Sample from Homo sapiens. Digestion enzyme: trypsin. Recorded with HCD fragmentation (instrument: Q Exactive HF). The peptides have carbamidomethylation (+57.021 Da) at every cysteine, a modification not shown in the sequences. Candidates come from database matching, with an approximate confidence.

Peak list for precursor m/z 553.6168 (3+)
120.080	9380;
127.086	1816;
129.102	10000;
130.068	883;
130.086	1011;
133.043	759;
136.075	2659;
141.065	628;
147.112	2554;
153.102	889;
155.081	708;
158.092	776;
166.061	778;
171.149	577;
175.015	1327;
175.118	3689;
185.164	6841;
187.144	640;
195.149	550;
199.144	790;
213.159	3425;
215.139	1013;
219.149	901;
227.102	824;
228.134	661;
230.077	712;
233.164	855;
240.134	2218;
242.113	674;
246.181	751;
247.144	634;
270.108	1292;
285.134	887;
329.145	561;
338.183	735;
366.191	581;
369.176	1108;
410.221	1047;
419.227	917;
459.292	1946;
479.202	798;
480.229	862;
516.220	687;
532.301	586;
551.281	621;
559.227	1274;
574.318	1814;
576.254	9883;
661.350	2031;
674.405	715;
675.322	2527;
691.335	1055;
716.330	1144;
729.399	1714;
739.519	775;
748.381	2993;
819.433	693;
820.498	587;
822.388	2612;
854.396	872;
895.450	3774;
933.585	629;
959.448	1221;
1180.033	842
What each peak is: y1 175.118; y4 479.202; y5 576.254; y6 675.322; y7 822.388; y8 959.448; y8^2 480.229; b7^2 419.227; y1-NH3 158.092; y5-NH3 559.227; b2-H2O 240.134; b3-H2O 369.176; b7-H2O 819.433; b7-H2O^2 410.221; int PGS 242.113; int SIH 338.183; immonium F 120.080; immonium C(cam) 133.043
Sequences that fit:
  EKELSIHFVPGSCR | 0.90
Modifications: only the fixed ones
Theoretical neutral mass: 1657.8246 Da
Precursor error: +2.4 ppm
Intensity explained: 38%
Species: Homo sapiens
Observed mass: 1657.829 Da